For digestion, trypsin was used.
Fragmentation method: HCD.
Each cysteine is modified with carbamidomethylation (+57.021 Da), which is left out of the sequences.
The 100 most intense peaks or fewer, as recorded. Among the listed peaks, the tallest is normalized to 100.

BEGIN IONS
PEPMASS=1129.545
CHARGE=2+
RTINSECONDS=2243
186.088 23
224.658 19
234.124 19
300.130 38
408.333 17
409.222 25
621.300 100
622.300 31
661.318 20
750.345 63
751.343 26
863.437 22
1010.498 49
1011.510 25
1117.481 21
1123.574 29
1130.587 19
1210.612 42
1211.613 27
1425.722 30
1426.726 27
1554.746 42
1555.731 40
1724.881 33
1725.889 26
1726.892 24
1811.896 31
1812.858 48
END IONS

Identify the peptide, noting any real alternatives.
GQNFSGIESQSLFIEPDFSR (prob. 0.99)

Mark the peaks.
- y5, 621.300
- y6, 750.345
- y8, 1010.498
- y10, 1210.612
- y13, 1554.746
- b3, 300.130
- y5 13C, 622.300
- y16, 1811.896
- y12, 1425.722
- y9, 1123.574
- y10 13C, 1211.613
- y12 13C, 1426.726
- y6 13C, 751.343
- y8 13C, 1011.510
- y3, 409.222
- b2, 186.088
- y7, 863.437
- b11-H2O, 1117.481
- y11-NH3++, 661.318

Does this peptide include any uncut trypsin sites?
No missed sites.

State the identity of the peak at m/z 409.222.
Peak at m/z 409.222, assigned y3: the last 3 residues (FSR), charge 1+.

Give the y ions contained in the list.
y3, y5, y6, y7, y8, y9, y10, y12, y13 and y16.

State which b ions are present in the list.
b2 and b3.